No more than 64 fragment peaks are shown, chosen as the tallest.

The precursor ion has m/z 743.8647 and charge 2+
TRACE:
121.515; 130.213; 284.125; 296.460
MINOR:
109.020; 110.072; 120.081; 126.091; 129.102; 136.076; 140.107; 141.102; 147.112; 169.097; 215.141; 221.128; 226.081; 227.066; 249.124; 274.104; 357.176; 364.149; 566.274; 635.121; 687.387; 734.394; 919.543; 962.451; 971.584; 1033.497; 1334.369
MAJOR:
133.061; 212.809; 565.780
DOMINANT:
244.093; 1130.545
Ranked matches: {"DQLPADEC[Carbamidomethyl]NK[Propionyl]LK": "40%"}
Precursor neutral mass: 1485.715 Da
Fragment assignments:
129.10,y1-H2O+
141.10,int(PA-CO)
147.11,y1+
169.10,int(PA)
226.08,b2-H2O+
227.07,b2-NH3+
244.09,b2+
284.13,int(PAD)
357.18,b3+
565.78,y9++
962.45,y7+
1033.50,y8+
1130.55,y9+

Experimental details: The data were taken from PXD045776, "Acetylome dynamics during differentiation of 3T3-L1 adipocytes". The sample was obtained from Mus musculus. Recorded for this sample: strain: 3T3-L1; material: differentiating adipocyte cells; extract: acetyl-lysine peptide immunoaffinity enrichment. Digestion: trypsin. Instrument used: Q Exactive HF.